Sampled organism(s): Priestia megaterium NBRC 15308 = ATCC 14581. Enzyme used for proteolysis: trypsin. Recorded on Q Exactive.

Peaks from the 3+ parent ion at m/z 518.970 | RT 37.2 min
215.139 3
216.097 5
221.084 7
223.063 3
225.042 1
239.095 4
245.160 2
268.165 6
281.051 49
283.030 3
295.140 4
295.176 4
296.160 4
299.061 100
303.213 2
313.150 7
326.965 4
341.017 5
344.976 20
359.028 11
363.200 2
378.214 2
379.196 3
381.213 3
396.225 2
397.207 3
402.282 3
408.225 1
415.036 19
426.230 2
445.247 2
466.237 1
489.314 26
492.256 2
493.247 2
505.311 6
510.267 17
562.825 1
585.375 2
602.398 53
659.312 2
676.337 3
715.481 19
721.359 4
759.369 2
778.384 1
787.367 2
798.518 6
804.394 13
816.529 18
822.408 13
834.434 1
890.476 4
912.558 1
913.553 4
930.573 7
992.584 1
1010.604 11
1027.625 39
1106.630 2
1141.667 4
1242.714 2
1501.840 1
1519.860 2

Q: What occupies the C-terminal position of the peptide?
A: Arginine, R.

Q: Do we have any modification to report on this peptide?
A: No, nothing to report.

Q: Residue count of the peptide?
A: It contains 14 residues.

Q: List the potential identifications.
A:
1. QAITNPNTIISVKR, high

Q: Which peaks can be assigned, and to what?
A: 215.14 int. IT | 216.10 int. TN | 245.16 y4^2+ | 295.14 int. TNP-18 | 295.18 b3-18 | 296.16 b3-17 | 303.21 y2 | 313.15 int. TNP | 396.23 b4-18 | 397.21 b4-17 | 402.28 y3 | 489.31 y4 | 505.31 y9-18^2+ | 510.27 b5-18 | 562.83 y10-17^2+ | 585.38 y5-17 | 602.40 y5 | 715.48 y6 | 721.36 b7-18 | 798.52 y7-18 | 816.53 y7 | 822.41 b8-18 | 912.56 y8-18 | 913.55 y8-17 | 930.57 y8 | 1010.60 y9-17 | 1027.63 y9 | 1141.67 y10 | 1242.71 y11

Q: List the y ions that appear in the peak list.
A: y2, y3, y4, y5, y6, y7, y8, y9, y10 and y11.

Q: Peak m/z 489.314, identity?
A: The peak at m/z 489.314 is assigned to y4, which represents the last 4 residues (SVKR), charge 1+.

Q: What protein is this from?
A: Chaperone protein DnaK (dnaK, P05646), residues 56 to 69.